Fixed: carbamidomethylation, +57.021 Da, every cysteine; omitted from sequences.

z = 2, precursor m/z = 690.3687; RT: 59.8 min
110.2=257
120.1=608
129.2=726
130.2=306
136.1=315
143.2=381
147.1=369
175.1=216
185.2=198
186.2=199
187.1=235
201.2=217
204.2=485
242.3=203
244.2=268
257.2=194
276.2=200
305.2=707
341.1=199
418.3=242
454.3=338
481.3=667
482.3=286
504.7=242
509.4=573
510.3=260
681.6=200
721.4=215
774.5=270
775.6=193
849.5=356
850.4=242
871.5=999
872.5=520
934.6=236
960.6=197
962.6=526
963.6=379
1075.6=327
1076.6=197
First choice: [Gln->pyro-Glu]-QLFHPDQLITGK 0.50 / [Gln->pyro-Glu]-QLFHPDQLLTGK 0.50
Leucine and isoleucine cannot be told apart here.
Observed mass: 1378.723 Da
Fragment ions for the leading candidate: 110.2 immonium H, 120.1 immonium F, 129.2 y1-H2O, 147.1 y1, 186.2 y2-H2O, 187.1 y2-NH3, 204.2 y2, 305.2 y3, 418.3 y4, 481.3 a4, 504.7 y9 2+, 509.4 b4, 510.3 b4 isotope, 681.6 precursor-H2O 2+, 721.4 b6, 774.5 y7, 849.5 b7, 850.4 b7 isotope, 871.5 y8, 872.5 y8 isotope, 934.6 a8, 962.6 b8, 963.6 b8 isotope, 1075.6 b9, 1076.6 b9 isotope

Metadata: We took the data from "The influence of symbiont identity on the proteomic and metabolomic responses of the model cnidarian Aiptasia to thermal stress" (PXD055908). Origin (species): Exaiptasia diaphana. Experimental condition: material: host tissue fraction (symbionts removed). The proteins underwent trypsin digestion. MS2 spectra: HCD, acquired on Orbitrap Fusion Lumos. Fragment m/z values are accurate only to about 0.5.